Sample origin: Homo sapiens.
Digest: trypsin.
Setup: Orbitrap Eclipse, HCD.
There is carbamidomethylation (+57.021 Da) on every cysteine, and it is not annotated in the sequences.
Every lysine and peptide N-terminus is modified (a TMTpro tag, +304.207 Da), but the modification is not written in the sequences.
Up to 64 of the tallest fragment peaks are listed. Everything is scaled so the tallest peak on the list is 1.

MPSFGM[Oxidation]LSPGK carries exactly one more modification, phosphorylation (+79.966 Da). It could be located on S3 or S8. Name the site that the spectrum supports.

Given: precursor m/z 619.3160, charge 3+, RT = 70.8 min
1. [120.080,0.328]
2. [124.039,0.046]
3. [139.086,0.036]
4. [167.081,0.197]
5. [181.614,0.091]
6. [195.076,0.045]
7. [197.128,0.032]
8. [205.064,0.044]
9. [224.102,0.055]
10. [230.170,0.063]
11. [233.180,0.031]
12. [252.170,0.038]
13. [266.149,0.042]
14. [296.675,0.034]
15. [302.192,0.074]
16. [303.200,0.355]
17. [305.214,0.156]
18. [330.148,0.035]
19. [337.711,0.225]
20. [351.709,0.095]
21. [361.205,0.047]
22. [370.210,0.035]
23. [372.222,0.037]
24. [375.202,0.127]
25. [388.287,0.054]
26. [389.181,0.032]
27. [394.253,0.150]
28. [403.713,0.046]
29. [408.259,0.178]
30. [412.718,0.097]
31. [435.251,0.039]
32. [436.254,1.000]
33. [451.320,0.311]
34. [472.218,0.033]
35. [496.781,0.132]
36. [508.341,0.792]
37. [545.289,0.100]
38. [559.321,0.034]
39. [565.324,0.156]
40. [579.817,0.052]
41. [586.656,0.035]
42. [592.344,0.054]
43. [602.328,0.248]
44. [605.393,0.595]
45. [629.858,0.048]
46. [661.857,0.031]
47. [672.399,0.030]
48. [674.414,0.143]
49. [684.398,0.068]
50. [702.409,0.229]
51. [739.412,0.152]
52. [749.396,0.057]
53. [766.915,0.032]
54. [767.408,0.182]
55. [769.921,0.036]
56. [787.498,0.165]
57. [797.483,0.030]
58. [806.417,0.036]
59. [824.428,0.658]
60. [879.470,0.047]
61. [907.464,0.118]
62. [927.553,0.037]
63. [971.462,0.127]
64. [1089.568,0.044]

When tested against b4 at 767.408, b5 at 824.428 and b6 at 971.462, the placement at S8 holds and the placement at S3 does not. Assigned site S8: MPSFGM[Oxidation]LS[Phospho]PGK.

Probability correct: 99%
Fragment matches: {"b1": 436.25, "y2": 508.34, "b5": 824.43, "y3": 605.39, "y3++": 303.20, "immonium F": 120.08, "y1": 451.32, "b3-H2O": 602.33, "y4-H3PO4++": 337.71, "b4": 767.41, "a1": 408.26, "y5-H3PO4": 787.50, "tag ion": 305.21, "a4": 739.41, "y5-H3PO4++": 394.25, "y4-H3PO4": 674.41, "b6": 971.46, "b6-CH4SO": 907.46, "b4-H2O": 749.40, "a3": 592.34, "int GM[Oxidation]": 205.06, "b5-H2O": 806.42, "p-H3PO4+++": 586.66, "int PSFG": 389.18, "y10-H3PO4++": 661.86}